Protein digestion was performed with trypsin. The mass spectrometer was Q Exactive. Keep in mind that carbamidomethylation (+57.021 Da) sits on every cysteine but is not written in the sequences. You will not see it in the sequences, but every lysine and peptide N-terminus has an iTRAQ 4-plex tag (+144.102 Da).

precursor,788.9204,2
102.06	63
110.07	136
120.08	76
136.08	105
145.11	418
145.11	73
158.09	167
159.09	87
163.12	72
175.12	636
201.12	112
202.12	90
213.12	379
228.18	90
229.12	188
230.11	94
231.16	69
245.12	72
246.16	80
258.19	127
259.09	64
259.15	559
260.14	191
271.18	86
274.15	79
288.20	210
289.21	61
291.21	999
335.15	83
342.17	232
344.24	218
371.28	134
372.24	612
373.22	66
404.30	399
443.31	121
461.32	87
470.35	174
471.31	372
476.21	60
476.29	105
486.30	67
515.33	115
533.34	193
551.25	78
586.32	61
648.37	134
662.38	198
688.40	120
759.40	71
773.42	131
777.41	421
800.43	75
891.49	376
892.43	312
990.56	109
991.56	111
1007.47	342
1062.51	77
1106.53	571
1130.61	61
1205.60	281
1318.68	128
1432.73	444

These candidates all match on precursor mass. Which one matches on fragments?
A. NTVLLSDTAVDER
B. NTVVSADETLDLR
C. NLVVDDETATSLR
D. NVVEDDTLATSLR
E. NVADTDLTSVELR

Candidate C, NLVVDDETATSLR.

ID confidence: 0.99
Marked peaks:
y1	175.12
y2	288.20
y4	476.29
y6	648.37
y7	777.41
y8	892.43
y9	1007.47
y10	1106.53
y11	1205.60
y12	1318.68
b1	259.15
b2	372.24
b3	471.31
b6	800.43
y1-NH3	158.09
y2-NH3	271.18
y7-H2O	759.40
a1	231.16
a2	344.24
a3	443.31
internal SL	201.12
immonium E	102.06
cleaved tag	145.11